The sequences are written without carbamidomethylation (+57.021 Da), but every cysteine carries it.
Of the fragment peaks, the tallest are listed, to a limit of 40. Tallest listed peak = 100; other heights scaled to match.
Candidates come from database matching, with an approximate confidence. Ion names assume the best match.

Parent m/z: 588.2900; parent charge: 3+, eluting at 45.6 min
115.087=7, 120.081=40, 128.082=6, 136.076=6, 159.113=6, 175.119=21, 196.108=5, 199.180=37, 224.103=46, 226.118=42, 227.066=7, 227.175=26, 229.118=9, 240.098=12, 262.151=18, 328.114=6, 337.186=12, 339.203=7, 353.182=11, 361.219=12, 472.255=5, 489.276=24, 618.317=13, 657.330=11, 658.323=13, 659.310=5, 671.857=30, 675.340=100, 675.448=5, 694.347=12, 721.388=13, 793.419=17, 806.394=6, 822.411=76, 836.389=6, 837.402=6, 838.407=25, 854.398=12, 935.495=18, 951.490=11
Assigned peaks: 175.12 y1, 262.15 y2, 361.22 y3, 489.28 y4, 618.32 y5, 675.34 y6, 822.41 y7, 935.50 y8, 227.18 b2, 472.26 y4-NH3, 657.33 y6-H2O, 199.18 a2, 120.08 imm F
Match: LLEDMPQ[+0.9840]IFGEQVSR 75%; or LLEDMPQIFGEQVSR selected as M+1 15%
Either deamidation, or the instrument picked a heavier isotope.
Protein match: BTB/POZ domain-containing protein KCTD14 (KCTD14, Q9BQ13)
Neutral mass: 1761.848 Da

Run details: Material from Homo sapiens was analysed. The enzyme used for digestion was trypsin. Fragmentation used: HCD.